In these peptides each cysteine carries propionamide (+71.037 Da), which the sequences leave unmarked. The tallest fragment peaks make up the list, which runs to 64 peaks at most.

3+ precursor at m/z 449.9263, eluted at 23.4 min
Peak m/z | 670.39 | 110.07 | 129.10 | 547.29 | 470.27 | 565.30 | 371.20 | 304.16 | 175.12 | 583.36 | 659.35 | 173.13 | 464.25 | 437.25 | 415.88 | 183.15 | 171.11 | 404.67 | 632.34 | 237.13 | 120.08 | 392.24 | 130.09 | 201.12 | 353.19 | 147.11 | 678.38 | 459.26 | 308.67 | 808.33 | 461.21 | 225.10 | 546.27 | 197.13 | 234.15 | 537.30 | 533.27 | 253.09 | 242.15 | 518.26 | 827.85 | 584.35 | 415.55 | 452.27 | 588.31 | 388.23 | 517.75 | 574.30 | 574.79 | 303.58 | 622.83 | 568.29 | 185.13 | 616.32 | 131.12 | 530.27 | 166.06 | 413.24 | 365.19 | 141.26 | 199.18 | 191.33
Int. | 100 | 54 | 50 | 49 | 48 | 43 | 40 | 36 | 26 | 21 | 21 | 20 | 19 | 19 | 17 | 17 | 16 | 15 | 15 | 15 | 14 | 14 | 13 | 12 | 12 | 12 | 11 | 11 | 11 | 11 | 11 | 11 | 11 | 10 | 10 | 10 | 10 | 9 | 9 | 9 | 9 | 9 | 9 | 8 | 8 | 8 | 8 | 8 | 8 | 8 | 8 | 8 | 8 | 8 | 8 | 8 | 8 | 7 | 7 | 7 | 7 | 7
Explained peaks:
  110.07 Imm-H
  129.10 y1-H2O
  130.09 y1-NH3
  147.11 y1
  173.13 IS-CO internal
  201.12 IS internal
  225.10 HS internal
  234.15 y2
  237.13 VH internal
  353.19 y3-H2O
  371.20 y3
  392.24 y7++
  437.25 SIVH internal
  452.27 y4-H2O
  464.25 b4
  470.27 y4
  537.30 a5
  547.29 b5-H2O
  565.30 b5
  583.36 y5
  670.39 y6
  678.38 b6
Call: KATYTISIVHSK (almost certain)
Modifications: none
Elemental formula: C61H102N16O18
Monoisotopic mass: 1346.7558 Da
Precursor error: +0.9 ppm
Backbone bonds with an ion: 8 of 11
Taxon: Bos taurus
Neutral mass: 1346.757 Da
Order taken from the database: K1-Y4

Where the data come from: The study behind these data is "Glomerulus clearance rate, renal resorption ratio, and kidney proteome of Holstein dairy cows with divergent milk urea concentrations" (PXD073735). Species sampled: Bos taurus. Sample conditions: strain: German Holstein; material: kidney cortex and medulla; medium: total mixed ration, 15% crude protein. Proteolysis was carried out with trypsin. Acquisition instrument: Q Exactive HF.